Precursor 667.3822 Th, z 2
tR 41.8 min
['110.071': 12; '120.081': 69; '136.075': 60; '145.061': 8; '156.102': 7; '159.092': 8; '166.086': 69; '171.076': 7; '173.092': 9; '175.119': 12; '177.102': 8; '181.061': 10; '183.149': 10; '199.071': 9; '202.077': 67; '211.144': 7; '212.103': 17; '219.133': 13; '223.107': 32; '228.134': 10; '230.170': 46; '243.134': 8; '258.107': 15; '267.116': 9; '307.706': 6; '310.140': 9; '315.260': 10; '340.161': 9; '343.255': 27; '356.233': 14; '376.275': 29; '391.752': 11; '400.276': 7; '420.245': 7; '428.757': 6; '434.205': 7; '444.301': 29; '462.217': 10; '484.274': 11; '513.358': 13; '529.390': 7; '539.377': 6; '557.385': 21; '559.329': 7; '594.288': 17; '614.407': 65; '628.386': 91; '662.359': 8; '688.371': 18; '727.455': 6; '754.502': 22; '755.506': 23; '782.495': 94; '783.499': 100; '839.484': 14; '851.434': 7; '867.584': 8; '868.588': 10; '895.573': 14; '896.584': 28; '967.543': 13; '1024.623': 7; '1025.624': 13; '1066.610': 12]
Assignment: (tmt)-LTIGPAIESGF (high, 99%)
Modified residues: a TMT 6/10/11-plex tag on the N-terminus
Elemental formula: C59[13C]4H101N12[15N]O18
Theoretical neutral mass: 1332.7492 Da
Precursor mass error: +0.5 ppm
Backbone bonds with an ion: 9 of 10
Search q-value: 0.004
Protein match: Threonine--tRNA ligase (thrS, A0A1Z3W040)
Residues: 92-102
Specificity: one end was not made by the enzyme
Fragment ions:
y1	166.086
y2	223.107
y3	310.140
b1	343.255
b2	444.301
b3	557.385
b4	614.407
b6	782.495
b7	895.573
b8	1024.623
b3-H2O	539.377
a1	315.260
a3	529.390
a6	754.502
a7	867.584
immonium F	120.081
cleaved tag	230.170

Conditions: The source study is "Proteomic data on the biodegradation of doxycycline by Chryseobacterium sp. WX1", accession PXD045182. Organism(s): Chryseobacterium sp. P567. Recorded for this sample: strain: WX1; material: cells; time: 24 h; medium: doxycycline degradation medium. Cleavage enzyme: trypsin. The instrument in this experiment was Orbitrap Exploris 480; ions were fragmented by HCD.